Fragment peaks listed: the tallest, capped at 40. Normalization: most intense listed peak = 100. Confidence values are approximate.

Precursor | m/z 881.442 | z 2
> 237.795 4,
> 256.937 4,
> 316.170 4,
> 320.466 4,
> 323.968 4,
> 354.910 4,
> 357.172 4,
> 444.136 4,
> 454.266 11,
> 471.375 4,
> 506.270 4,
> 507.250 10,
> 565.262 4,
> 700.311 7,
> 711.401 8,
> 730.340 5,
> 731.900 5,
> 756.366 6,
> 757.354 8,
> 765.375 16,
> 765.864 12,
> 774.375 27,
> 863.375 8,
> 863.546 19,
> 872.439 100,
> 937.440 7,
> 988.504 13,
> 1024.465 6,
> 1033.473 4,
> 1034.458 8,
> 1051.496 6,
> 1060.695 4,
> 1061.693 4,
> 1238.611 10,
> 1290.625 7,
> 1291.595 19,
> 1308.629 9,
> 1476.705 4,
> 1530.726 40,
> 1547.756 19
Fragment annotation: y5 (454.266) | b5-18 (506.270) | b5-17 (507.250) | y7 (711.401) | b14-17(2+) (730.340) | b7-18 (756.366) | b7-17 (757.354) | b15-18(2+) (765.375) | b15-17(2+) (765.864) | b7 (774.375) | p-18(2+) (872.439) | y10 (988.504) | b10-18 (1033.473) | b10-17 (1034.458) | b10 (1051.496) | y12 (1238.611) | b12-18 (1290.625) | b12-17 (1291.595) | b12 (1308.629) | b14 (1476.705) | b15-17 (1530.726) | b15 (1547.756)
Best match: QPVAQSYGGYKEPAAPV (good, 90%)
Formula: C80H120N20O25
Matched intensity: 78%
Protein: LIM and SH3 domain protein 1 (LASP1, Q14847)
Residues: 177-193
Taxon: Homo sapiens
Neutral mass: 1760.869 Da
Stretches of unproven order: Q1-Q5, S6-Y7, G8-Y10, K11-E12, P13-A14, P16-V17

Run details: Organism of origin: Homo sapiens. Sample conditions: material: peripheral blood mononuclear cells; clinical group: acute myeloid leukemia; extract: HLA-bound peptides (immunoprecipitation). No protease digestion was performed before the peptides were measured. Fragmentation | CID.